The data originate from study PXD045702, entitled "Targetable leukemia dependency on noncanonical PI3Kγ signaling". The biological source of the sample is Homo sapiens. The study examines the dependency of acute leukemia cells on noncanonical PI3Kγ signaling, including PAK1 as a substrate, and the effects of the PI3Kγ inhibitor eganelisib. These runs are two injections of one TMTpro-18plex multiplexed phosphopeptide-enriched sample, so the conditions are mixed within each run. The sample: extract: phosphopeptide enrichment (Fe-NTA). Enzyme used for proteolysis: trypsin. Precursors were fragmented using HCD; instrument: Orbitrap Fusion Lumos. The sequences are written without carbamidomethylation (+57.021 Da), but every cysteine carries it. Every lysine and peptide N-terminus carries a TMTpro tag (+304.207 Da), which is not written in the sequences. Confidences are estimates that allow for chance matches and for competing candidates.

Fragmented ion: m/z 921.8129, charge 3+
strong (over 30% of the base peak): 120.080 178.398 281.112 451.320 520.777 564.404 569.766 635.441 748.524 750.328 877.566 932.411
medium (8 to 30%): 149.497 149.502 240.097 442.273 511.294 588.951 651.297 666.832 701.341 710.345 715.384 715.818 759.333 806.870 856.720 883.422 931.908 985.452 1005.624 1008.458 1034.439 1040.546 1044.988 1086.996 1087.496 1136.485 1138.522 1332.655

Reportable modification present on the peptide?
Yes, report phosphorylation on S2.

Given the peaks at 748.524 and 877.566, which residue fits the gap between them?
The residue mass of glutamate (E) is 129.043, which matches the gap of 129.042.

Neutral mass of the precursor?
From (m/z − 1.00728) × 3 we get 2762.417 Da.

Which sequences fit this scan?
HS[Phospho]FGPLDYESLQQELALK (confidence 0.99)

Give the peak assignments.
y(1) 451.320
y(2) 564.404
y(3) 635.441
y(4) 748.524
y(5) 877.566
y(6) 1005.624
b(1) 442.273
b(7) 1138.522
b(7)++ 569.766
b(8)++ 651.297
b(9)++ 715.818
b(10)++ 759.333
b(14)++ 1008.458
b(2)-H3PO4 511.294
b(4)-H3PO4 715.384
b(7)-H3PO4 1040.546
b(7)-H3PO4++ 520.777
b(9)-H3PO4 1332.655
b(9)-H3PO4++ 666.832
b(10)-H3PO4++ 710.345
b(10)-H2O++ 750.328
b(11)-H2O++ 806.870
immonium F 120.080

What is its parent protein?
Isoform 3 of Glutaminase kidney isoform, mitochondrial (GLS, O94925-3), residues 551 to 568.

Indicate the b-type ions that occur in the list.
b1, b7, b8, b9, b10 and b14.

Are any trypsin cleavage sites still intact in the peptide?
No, none.

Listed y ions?
y1, y2, y3, y4, y5 and y6.